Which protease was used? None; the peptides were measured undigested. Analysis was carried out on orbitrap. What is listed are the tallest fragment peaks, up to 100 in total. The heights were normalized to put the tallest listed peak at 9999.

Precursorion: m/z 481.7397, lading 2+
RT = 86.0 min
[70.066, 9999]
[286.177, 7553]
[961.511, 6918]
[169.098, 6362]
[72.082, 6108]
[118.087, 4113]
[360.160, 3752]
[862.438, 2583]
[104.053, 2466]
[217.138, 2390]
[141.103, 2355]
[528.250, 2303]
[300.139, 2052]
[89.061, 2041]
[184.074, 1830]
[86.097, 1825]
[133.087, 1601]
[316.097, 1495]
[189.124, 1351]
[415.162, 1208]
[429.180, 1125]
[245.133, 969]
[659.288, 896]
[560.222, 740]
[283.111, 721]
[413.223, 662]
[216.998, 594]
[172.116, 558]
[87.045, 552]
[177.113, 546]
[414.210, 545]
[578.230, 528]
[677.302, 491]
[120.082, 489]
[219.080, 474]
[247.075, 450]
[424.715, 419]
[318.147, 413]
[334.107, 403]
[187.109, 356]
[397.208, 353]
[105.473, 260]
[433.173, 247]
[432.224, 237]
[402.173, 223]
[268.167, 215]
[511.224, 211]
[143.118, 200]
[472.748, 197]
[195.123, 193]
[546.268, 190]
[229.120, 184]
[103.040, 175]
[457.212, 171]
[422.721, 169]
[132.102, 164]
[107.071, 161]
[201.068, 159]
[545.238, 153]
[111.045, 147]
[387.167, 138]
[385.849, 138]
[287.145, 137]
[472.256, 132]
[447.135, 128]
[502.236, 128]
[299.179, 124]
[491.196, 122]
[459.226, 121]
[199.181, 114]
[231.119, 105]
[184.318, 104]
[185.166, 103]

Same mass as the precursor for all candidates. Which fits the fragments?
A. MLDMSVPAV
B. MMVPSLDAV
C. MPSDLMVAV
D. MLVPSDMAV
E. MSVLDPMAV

Selected: A, MLDMSVPAV. For the b and y ions, the match counts are 8 for A, 2 for B, 2 for C, 3 for D and 5 for E.

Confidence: 99%
Fragment assignments: 118.087 = y(1), 189.124 = y(2), 286.177 = y(3), 245.133 = b(2), 360.160 = b(3), 491.196 = b(4), 578.230 = b(5), 677.302 = b(6), 268.167 = y(3)-H2O, 560.222 = b(5)-H2O, 659.288 = b(6)-H2O, 217.138 = a(2), 141.103 = internal PA-CO, 169.098 = internal PA, 187.109 = internal SV, 201.068 = internal MS-H2O, 219.080 = internal MS, 229.120 = internal LD, 247.075 = internal DM, 300.139 = internal MSV-H2O, 316.097 = internal DMS-H2O, 318.147 = internal MSV, 334.107 = internal DMS, 433.173 = internal DMSV, 70.066 = imm(P), 72.082 = imm(V), 86.097 = imm(L/I), 104.053 = imm(M)